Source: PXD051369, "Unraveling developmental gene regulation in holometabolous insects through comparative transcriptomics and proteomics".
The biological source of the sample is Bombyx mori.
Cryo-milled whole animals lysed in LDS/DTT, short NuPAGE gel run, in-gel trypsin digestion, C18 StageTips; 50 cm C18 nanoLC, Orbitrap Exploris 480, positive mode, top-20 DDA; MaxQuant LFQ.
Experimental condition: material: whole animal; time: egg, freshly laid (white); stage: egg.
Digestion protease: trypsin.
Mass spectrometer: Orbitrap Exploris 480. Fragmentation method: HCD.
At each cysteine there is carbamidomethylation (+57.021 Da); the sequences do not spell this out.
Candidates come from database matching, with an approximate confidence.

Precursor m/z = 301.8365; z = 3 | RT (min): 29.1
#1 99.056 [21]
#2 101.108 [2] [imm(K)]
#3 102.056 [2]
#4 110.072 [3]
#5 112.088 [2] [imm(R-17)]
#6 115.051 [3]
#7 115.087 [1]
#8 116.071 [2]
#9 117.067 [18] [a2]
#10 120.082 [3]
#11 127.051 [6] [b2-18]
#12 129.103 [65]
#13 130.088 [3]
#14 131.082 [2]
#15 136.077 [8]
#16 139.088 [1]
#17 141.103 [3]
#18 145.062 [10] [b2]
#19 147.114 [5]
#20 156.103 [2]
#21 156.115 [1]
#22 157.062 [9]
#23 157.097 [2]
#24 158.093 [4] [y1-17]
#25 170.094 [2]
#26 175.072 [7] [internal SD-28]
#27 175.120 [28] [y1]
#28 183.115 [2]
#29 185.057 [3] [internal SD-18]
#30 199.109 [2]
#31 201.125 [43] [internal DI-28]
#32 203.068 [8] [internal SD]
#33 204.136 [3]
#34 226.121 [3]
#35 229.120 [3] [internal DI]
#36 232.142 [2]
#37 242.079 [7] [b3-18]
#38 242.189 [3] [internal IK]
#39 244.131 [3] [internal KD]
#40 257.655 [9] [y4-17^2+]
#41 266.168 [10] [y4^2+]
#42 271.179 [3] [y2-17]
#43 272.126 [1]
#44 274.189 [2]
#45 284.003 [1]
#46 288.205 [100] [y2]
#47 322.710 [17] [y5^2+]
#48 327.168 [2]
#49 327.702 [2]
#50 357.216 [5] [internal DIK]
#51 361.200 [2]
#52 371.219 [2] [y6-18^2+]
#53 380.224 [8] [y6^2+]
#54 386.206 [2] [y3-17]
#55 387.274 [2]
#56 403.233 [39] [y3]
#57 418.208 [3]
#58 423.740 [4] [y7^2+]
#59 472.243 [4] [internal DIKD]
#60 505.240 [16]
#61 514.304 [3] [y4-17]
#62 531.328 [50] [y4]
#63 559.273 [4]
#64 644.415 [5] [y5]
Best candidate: GSDIKDIR [99%]
Calculated mass: 902.4821 Da | Precursor error: +6.1 ppm | Share of listed intensity explained: 69% | Cleavages seen: 7 of 7 | Precursor neutral mass: 902.488 Da | Stretches of unproven order: none